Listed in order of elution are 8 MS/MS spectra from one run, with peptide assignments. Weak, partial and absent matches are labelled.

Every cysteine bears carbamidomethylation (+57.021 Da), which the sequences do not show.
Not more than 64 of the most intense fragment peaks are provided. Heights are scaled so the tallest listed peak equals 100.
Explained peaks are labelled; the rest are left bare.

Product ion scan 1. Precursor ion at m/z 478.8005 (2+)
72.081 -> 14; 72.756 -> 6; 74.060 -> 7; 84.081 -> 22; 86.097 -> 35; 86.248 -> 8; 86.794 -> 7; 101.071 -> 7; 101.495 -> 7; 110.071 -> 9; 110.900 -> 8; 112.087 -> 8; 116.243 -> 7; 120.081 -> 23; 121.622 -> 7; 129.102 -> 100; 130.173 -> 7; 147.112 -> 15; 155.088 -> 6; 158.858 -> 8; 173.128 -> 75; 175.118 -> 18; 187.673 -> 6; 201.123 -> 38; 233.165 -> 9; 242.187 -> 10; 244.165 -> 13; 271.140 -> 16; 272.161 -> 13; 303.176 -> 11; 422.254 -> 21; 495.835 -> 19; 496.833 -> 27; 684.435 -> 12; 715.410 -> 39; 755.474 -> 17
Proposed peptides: not identified

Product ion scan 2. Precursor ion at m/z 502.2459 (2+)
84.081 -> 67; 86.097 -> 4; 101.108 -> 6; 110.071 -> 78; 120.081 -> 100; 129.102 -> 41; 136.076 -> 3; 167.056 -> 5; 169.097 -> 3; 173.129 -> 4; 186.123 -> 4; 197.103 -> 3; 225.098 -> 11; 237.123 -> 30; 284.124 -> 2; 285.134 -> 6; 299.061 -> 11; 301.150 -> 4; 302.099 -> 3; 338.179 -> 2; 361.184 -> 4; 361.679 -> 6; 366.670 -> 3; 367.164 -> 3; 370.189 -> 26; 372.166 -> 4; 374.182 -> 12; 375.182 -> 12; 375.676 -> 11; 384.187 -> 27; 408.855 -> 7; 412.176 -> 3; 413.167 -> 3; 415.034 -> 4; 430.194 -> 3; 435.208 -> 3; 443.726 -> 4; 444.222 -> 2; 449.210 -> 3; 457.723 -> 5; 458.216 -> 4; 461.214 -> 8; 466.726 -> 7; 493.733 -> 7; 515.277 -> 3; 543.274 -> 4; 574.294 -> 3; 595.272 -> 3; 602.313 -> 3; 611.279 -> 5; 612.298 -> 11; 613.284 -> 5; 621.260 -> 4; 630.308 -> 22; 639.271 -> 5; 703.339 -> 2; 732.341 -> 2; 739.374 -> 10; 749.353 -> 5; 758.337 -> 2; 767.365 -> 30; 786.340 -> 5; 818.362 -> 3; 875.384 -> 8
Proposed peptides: unidentified

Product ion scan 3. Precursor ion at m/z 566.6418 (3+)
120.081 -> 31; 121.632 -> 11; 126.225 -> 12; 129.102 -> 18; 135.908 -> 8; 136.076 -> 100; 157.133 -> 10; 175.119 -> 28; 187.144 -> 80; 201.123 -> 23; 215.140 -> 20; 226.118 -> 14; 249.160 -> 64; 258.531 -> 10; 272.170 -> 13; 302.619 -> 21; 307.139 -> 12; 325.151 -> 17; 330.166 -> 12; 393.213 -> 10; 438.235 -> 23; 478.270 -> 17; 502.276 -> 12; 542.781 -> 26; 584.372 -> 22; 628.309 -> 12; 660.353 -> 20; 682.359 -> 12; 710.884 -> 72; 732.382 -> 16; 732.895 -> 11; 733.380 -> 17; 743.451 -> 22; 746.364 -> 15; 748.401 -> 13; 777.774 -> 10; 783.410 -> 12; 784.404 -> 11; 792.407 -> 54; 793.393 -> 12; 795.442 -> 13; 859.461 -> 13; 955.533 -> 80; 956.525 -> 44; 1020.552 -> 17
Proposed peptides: unidentified

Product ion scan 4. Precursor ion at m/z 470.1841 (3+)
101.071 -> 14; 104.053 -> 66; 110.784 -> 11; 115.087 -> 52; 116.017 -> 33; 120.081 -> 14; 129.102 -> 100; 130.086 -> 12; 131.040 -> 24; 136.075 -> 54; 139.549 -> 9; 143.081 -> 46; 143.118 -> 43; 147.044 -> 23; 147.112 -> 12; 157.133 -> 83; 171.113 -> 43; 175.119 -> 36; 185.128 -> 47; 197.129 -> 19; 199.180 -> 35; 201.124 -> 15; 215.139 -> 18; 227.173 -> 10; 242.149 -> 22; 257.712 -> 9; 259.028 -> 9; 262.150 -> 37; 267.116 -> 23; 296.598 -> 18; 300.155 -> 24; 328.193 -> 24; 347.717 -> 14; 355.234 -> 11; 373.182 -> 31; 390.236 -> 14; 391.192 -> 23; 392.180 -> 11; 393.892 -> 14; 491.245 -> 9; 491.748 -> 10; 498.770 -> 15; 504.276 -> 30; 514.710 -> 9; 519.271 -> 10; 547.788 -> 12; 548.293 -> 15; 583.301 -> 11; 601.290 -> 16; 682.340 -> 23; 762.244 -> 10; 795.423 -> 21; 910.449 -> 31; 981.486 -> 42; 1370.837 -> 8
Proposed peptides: unassigned
A peptide near this m/z would explain some peaks: AAVALADLYEKDK/3 at m/z 469.59, with 143.081 [b2] | 147.112 [y1] | 242.149 [b3] | 390.236 [y3] | 682.340 [y5] | 795.423 [y6] | 910.449 [y7] | 981.486 [y8]

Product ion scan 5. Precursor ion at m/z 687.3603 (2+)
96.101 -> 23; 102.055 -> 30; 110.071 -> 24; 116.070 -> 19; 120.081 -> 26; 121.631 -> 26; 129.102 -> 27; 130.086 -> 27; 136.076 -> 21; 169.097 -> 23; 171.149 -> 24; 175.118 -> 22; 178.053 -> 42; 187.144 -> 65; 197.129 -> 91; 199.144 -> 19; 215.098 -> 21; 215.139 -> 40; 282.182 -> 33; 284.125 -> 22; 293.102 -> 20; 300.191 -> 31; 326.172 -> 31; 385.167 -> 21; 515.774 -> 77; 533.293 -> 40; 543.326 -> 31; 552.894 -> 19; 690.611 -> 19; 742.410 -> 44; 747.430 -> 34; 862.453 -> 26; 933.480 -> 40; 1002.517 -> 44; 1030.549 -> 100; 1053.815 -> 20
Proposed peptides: none found

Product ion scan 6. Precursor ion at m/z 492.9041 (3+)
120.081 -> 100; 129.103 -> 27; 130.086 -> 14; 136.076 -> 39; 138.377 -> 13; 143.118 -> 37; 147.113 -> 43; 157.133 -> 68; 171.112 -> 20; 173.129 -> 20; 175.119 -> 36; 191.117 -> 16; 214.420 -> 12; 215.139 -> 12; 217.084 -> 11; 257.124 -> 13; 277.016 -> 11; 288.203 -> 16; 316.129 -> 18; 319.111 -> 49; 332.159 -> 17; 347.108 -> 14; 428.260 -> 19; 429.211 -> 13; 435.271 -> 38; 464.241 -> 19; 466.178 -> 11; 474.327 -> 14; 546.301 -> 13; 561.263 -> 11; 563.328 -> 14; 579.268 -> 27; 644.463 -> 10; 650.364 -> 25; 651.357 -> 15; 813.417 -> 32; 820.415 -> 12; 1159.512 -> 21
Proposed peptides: none found

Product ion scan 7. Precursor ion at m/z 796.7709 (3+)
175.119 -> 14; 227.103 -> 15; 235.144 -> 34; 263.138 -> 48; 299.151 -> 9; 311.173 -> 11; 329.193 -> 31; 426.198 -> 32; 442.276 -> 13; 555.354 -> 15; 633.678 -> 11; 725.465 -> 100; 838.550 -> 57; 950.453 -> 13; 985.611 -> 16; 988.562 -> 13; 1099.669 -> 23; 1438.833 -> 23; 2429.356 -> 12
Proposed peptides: not identified

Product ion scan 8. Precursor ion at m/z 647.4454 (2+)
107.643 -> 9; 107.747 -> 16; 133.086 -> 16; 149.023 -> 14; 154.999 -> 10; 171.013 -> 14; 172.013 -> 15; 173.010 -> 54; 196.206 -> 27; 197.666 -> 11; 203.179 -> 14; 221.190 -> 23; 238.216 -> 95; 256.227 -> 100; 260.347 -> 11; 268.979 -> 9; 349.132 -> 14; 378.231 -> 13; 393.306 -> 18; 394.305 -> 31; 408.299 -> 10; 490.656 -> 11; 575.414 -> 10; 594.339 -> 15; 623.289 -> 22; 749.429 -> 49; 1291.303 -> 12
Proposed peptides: unidentified

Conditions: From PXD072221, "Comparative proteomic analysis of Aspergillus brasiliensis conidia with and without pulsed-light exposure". Sample organism: Aspergillus brasiliensis CBS 101740. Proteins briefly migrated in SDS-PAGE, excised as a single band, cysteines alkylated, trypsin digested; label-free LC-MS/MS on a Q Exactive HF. The digest was prepared with trypsin. For these measurements the instrument was Q Exactive HF.